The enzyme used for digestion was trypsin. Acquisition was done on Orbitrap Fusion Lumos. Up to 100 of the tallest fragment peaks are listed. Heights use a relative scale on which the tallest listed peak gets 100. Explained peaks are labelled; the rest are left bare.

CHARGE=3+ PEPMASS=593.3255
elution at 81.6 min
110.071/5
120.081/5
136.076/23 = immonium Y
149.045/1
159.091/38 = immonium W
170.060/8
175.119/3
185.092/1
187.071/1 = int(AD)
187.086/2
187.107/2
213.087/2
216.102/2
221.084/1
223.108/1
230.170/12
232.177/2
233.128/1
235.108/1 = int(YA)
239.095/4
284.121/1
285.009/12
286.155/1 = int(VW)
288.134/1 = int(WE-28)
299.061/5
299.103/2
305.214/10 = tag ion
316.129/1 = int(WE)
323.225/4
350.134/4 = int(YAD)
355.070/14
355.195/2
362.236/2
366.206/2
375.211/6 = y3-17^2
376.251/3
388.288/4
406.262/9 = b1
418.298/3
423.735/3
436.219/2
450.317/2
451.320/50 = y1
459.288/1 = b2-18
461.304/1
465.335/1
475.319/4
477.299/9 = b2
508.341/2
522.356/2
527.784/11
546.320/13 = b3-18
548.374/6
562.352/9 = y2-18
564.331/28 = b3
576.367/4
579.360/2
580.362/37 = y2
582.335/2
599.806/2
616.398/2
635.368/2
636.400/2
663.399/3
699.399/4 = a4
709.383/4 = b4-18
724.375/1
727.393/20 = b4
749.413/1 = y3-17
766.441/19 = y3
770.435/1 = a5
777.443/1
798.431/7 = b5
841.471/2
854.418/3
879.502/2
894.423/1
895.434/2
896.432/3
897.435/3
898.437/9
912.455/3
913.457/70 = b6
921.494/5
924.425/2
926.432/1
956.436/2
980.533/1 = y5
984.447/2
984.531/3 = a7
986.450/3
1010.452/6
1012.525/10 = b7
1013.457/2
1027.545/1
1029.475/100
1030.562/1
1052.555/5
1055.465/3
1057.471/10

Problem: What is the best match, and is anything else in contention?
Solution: (+304.21)-TASYADVWEK(+304.21) (prob. 99%)

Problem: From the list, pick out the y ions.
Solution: y1, y2, y3 and y5.

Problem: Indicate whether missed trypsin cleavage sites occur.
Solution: Missed sites: 0.

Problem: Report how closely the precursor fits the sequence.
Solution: The computed m/z is 593.3254; the error is therefore +0.2 ppm.